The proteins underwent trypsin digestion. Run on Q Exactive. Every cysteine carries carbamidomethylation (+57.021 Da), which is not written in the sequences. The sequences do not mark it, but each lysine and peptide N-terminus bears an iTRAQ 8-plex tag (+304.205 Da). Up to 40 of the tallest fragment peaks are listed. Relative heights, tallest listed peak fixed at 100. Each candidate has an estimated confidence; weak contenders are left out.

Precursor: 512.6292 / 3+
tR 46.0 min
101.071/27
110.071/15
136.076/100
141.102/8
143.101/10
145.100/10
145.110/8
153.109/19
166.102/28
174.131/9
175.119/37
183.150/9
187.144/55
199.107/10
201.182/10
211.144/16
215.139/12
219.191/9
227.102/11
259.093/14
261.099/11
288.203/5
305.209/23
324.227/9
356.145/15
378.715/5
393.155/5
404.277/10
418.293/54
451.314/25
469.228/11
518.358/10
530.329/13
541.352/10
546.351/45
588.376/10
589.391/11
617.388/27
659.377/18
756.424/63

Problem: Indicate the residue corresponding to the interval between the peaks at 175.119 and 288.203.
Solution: A residue mass of 113.084, that of leucine or isoleucine (L/I), matches the observed gap of 113.084.

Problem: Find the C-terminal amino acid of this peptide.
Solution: Arginine (R)

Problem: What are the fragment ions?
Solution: 136.08 = immonium Y, 756.42 = y6, 418.29 = b1, 546.35 = b2, 175.12 = y1, 101.07 = immonium Q, 617.39 = b3, 659.38 = y5, 356.15 = PEE internal, 259.09 = EE internal, 530.33 = y4, 589.39 = a3, 469.23 = PEEL internal, 227.10 = PE internal, 518.36 = a2, 199.11 = PE-CO internal, 378.72 = y6^2, 288.20 = y2

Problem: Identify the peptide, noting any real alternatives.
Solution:
#1 LQAYPEELIR (almost certain)